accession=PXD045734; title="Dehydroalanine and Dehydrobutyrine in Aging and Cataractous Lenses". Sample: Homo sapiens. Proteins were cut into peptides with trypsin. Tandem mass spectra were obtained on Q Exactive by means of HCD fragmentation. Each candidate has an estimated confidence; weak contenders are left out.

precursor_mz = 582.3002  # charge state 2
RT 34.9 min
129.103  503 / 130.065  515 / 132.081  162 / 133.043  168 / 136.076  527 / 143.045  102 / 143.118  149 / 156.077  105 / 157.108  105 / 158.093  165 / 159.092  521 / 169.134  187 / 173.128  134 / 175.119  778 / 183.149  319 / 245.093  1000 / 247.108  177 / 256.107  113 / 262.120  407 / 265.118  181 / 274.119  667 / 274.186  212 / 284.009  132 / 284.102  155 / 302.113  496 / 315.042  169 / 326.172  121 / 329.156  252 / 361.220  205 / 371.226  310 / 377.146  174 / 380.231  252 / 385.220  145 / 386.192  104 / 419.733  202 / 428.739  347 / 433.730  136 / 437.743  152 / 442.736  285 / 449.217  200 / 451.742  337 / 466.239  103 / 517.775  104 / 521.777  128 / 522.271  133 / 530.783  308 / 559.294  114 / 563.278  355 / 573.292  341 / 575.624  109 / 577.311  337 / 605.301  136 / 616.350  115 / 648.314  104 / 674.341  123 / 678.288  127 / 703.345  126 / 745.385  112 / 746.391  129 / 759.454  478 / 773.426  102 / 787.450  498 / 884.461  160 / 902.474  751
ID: EYRKPIDWG (0.98)
Formula: C54H78N14O15 | Error: +7.5 ppm | Intensity explained: 34% | Bond coverage: 5 of 8 | Protein match: Gamma-crystallin S (CRYGS, P22914) | Organism: Homo sapiens | Observed mass: 1162.586 Da | Peptide ends: one end was not made by the enzyme | Residues the ladder does not order: Y2-R3, P5-I6, W8-G9
Peak identities: 136.08 -> imm Y, 159.09 -> imm W, 262.12 -> y2, 265.12 -> a2, 326.17 -> int. PID, 377.15 -> y3, 385.22 -> b6-18(2+), 442.74 -> b7-18(2+), 449.22 -> b3, 451.74 -> b7(2+), 517.78 -> y8(2+), 573.29 -> precursor-18(2+), 577.31 -> b4, 759.45 -> a6, 787.45 -> b6, 884.46 -> b7-18, 902.47 -> b7